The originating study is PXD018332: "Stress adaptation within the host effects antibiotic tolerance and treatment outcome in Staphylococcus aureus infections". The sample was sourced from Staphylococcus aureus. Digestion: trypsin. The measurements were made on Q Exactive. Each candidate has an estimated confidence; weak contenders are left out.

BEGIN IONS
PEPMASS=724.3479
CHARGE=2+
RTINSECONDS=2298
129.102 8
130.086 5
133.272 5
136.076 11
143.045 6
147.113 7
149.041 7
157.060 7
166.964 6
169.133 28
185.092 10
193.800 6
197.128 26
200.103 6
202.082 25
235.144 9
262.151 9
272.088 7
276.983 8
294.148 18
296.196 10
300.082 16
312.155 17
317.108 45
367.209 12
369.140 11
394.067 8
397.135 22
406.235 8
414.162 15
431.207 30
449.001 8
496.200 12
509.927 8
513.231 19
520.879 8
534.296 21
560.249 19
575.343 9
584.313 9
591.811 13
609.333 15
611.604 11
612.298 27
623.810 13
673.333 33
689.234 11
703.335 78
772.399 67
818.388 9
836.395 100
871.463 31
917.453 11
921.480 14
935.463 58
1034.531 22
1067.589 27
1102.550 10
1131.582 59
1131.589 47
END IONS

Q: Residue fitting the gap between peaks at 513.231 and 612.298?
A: Subtraction gives 99.067, which matches the residue mass of valine (V) (99.068).

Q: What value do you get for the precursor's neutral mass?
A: Applying (m/z − 1.00728) × 2 yields 1446.681 Da.

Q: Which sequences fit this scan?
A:
  SNDPVVYLEHM(+15.99)K (99%)

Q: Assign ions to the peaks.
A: 836.395 (y6), 772.399 (y6-CH4SO), 935.463 (y7), 1131.589 (y9), 317.108 (b3), 673.333 (y5), 871.463 (y7-CH4SO), 431.207 (y3), 169.133 (int PV-CO), 1067.589 (y9-CH4SO), 612.298 (b6), 197.128 (int PV), 202.082 (b2), 1034.531 (y8), 397.135 (b4-NH3), 560.249 (y4), 513.231 (b5), 294.148 (y2), 312.155 (int DPV), 300.082 (b3-NH3), 609.333 (y5-CH4SO), 414.162 (b4), 591.811 (y10-CH4SO++), 623.810 (y10++), 496.200 (b5-NH3), 367.209 (y3-CH4SO), 917.453 (y7-H2O), 136.076 (imm Y), 296.196 (int PVV), 818.388 (y6-H2O), 129.102 (y1-H2O), 147.113 (y1), 130.086 (y1-NH3)

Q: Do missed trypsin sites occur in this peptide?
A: Zero.

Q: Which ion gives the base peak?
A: m/z 836.395 = y6; the last 6 residues (YLEHMK), charge 1+.

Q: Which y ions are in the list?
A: y1, y2, y3, y4, y5, y6, y7, y8, y9 and y10.